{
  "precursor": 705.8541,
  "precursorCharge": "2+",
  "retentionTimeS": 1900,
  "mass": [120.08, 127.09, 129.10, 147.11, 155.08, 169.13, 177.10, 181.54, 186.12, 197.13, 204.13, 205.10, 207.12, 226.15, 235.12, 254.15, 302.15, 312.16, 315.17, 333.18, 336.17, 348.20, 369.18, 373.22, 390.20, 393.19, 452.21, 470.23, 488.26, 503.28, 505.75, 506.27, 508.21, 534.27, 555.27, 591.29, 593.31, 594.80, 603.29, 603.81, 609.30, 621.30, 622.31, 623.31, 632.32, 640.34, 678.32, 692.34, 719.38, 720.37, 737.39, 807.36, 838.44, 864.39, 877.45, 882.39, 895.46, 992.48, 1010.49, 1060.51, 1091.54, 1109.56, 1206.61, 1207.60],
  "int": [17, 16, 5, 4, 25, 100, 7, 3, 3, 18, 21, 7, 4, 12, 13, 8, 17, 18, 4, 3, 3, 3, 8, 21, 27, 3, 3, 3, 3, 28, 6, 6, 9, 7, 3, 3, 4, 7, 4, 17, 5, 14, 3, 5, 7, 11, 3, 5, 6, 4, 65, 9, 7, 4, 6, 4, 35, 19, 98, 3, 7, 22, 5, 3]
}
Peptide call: FGPVN(+0.98)GTPHLGEGK [0.99]
Modifications: deamidation on N5
Calculated mass: 1409.6939 Da
Mass error: -0.2 ppm
Precursor neutral mass: 1409.694 Da
Residues whose order the peaks leave open: none
What each peak is:
Imm-F	120.08
internal GP-CO	127.09
y1-H2O	129.10
y1	147.11
internal GP	155.08
internal PV-CO	169.13
a2	177.10
y2-H2O	186.12
internal PV	197.13
y2	204.13
b2	205.10
internal PH-CO	207.12
internal PH	235.12
internal GPV	254.15
b3	302.15
internal PVN(+0.98)	312.16
y3-H2O	315.17
y3	333.18
internal TPH	336.17
internal PHL	348.20
internal GPVN(+0.98)	369.18
y4	390.20
internal GTPH	393.19
internal PVN(+0.98)GT	470.23
y5	503.28
y10++	505.75
internal PHLGE	534.27
internal PHLGEG	591.29
y12-H2O++	594.80
y12++	603.81
y6-NH3	623.31
y13++	632.32
y6	640.34
y7-H2O	719.38
y7-NH3	720.37
y7	737.39
y8	838.44
y9-H2O	877.45
y9	895.46
y10-H2O	992.48
y10	1010.49
y11-H2O	1091.54
y11	1109.56
y12	1206.61

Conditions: The sample under study is from Methylomirabilis (SeqCode). Sample details: treatment: methane-dependent complete denitrification; method: LC-MS/MS data-dependent acquisition. Protease used: trypsin. The peptide ions were fragmented by HCD.